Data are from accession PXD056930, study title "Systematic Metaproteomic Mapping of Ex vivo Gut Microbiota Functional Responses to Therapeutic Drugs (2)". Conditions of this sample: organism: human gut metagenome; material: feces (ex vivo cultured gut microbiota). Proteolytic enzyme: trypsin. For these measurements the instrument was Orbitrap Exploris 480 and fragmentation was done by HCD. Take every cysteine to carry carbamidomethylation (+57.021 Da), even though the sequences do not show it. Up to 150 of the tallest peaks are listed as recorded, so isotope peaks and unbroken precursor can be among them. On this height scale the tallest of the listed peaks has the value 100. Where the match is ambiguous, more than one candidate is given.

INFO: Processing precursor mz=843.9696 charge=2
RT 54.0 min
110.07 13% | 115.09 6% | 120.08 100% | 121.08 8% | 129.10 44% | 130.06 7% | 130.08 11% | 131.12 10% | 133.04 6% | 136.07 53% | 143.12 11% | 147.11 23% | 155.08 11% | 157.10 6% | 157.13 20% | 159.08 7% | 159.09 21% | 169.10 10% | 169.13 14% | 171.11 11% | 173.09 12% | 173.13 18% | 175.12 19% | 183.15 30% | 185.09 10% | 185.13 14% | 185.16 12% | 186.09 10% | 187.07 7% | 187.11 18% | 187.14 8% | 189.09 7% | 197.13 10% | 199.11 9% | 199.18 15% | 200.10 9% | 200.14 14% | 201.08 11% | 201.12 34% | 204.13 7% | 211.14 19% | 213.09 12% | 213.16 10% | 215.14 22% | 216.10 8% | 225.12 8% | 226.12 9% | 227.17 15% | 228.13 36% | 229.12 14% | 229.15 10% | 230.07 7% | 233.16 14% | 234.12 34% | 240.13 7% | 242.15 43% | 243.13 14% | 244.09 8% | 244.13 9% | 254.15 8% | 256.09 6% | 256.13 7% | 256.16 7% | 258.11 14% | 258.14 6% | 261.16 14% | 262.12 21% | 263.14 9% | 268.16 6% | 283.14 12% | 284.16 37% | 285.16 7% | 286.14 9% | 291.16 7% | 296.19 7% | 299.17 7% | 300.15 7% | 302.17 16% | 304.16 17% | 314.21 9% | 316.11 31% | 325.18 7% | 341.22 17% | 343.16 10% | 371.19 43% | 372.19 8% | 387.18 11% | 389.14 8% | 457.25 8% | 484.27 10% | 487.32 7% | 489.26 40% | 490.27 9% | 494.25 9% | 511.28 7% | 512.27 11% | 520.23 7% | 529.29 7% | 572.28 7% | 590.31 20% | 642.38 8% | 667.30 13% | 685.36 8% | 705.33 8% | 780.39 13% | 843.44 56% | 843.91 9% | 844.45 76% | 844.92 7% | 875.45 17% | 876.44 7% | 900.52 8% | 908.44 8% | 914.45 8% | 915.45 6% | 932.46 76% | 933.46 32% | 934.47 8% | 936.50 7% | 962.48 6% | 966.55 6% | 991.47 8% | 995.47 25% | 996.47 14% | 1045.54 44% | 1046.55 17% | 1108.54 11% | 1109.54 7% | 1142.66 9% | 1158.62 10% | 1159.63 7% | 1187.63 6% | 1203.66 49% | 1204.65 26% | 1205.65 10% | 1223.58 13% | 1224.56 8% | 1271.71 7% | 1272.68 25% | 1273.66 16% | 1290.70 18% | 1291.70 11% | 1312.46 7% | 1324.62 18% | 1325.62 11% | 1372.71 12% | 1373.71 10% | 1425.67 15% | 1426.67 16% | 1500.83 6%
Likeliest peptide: STLLNLIGGLDTPTSGK
Confidence: confident
PTMs: none
Formula: C73H127N19O26
Theoretical neutral mass: 1685.9200 Da
Error: +2.8 ppm
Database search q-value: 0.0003
Assignments:
129.10: y1-H2O
130.08: y1-NH3
147.11: y1
187.11: y2-NH3
189.09: b2
204.13: y2
228.13: internal-IGG
284.16: b3-H2O
285.16: b3-H2O M+1
286.14: internal-GLD
291.16: y3
300.15: internal-TPT
302.17: b3
341.22: internal-LLN
387.18: internal-GLDT
489.26: y5
490.27: y5 M+1
511.28: b5-H2O
512.27: b5-NH3
529.29: b5
590.31: y6
642.38: b6
705.33: y7
875.45: y9
914.45: y10-H2O
915.45: y10-H2O M+1
932.46: y10
933.46: y10 M+1
934.47: y10 M+2
1045.54: y11
1046.55: y11 M+1
1158.62: y12
1159.63: y12 M+1
1272.68: y13